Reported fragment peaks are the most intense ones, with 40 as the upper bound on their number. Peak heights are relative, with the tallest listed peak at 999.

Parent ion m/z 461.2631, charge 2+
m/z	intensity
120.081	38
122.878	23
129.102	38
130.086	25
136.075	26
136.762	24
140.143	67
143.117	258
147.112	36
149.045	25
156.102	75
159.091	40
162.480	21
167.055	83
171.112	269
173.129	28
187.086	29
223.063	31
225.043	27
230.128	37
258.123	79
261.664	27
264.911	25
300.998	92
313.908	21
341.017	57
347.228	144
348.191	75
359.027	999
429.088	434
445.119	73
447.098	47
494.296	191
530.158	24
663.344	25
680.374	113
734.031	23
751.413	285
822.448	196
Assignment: VAAWFK[Lactyl]K (90%)
PTMs: lactylation on K6
Molecular formula: C46H68N10O10
Monoisotopic mass: 920.5120 Da
Mass error: -0.4 ppm
Share of listed intensity explained: 40%
Bonds covered: 6 of 6
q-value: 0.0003
Observed mass: 920.512 Da
Order not fixed by the main ion series: none
Assigned peaks: 120.081 -> imm F; 129.102 -> y1-H2O; 130.086 -> y1-NH3; 143.117 -> a2; 147.112 -> y1; 159.091 -> imm W; 171.112 -> b2; 347.228 -> y2; 494.296 -> y3; 663.344 -> y4-NH3; 680.374 -> y4; 751.413 -> y5; 822.448 -> y6

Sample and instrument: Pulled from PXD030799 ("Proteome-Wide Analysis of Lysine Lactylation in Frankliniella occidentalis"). Biological source: Frankliniella sp. BIOUG14947-G11. Survey of lysine lactylation across the proteome of the western flower thrips, a vector of plant viruses. Whole thrips proteins were digested and lactylated peptides were enriched with an anti-lactyllysine antibody; there are no experimental groups. Sample conditions: material: whole insect; extract: anti-lactyllysine immunoaffinity enrichment. The protease here was trypsin. The instrument was Q Exactive HF, and the fragmentation method was HCD.